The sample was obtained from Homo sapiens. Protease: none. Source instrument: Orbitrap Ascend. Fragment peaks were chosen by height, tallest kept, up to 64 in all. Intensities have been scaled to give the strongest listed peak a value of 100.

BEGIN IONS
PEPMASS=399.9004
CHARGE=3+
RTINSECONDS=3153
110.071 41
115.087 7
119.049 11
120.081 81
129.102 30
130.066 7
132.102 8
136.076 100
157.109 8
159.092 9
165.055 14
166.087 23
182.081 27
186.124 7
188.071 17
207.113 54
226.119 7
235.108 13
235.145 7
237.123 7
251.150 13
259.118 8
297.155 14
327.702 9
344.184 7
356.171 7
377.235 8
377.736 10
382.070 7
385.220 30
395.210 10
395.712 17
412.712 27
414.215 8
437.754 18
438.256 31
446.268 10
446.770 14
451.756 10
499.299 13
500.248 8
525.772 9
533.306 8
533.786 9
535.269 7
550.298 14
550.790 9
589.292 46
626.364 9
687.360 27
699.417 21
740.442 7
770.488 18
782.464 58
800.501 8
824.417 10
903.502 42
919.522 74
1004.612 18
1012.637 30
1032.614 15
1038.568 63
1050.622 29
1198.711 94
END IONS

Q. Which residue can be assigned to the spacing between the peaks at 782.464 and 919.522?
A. For a gap of 137.058, the match is histidine (H), with residue mass 137.059.

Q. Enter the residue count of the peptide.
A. The peptide has 9 residues.

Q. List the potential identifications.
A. RIINERHLF
Match probability: 0.98
Other possibilities: none found

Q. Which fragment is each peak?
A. F immonium 120.081, b7+ 919.522, b6+ 782.464, H immonium 110.071, y1+ 166.087, a8+ 1004.612, b8+ 1032.614, b7-NH3++ 451.756, b5+ 626.364

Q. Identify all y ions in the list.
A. y1.

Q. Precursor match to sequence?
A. Computed m/z 399.8999, giving +1.3 ppm error.

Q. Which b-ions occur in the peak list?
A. b5, b6, b7 and b8.